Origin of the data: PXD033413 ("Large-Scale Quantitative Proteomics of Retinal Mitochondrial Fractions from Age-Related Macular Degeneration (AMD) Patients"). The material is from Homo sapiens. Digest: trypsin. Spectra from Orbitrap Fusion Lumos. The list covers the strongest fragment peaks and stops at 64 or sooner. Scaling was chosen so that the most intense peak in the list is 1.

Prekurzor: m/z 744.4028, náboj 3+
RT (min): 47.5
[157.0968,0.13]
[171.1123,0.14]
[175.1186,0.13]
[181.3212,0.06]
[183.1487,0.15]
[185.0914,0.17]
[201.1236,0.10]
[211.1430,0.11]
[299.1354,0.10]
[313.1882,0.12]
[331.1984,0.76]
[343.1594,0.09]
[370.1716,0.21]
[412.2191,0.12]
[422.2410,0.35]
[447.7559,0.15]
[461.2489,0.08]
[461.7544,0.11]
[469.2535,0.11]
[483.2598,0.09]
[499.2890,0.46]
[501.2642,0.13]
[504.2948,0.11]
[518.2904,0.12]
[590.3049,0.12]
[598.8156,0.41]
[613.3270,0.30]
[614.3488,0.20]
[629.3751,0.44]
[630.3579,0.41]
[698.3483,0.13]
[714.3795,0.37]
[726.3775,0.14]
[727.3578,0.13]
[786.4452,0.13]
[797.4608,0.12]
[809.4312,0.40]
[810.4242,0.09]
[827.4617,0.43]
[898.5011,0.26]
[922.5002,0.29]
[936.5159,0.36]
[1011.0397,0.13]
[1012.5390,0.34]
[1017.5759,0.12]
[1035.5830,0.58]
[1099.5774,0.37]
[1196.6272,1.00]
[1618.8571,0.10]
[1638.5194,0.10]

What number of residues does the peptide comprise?
Its length is 23 residues.

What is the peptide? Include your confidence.
LPTSSKPPGAVPSNALTNPAPSK
Est. probability: 99%

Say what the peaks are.
1196.6272 = y12 | 331.1984 = y3 | 1035.5830 = b11 | 499.2890 = y5 | 827.4617 = y8 | 598.8156 = y12(2+) | 809.4312 = y17(2+) | 1099.5774 = y11 | 714.3795 = y7 | 936.5159 = b10 | 422.2410 = int PPGAV | 1012.5390 = y10 | 613.3270 = y6 | 898.5011 = y9 | 370.1716 = int PSNA | 614.3488 = b6 | 185.0914 = int PS | 183.1487 = a2 | 171.1123 = int AV | 157.0968 = y3-18(2+) | 1011.0397 = y21(2+) | 501.2642 = int PTSSK | 1017.5759 = b11-18 | 313.1882 = y3-18 | 518.2904 = b11(2+) | 590.3049 = y12-17(2+) | 211.1430 = b2 | 1618.8571 = b17 | 299.1354 = int PSN | 483.2598 = int PSNAL | 810.4242 = y8-17

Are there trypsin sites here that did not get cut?
None present.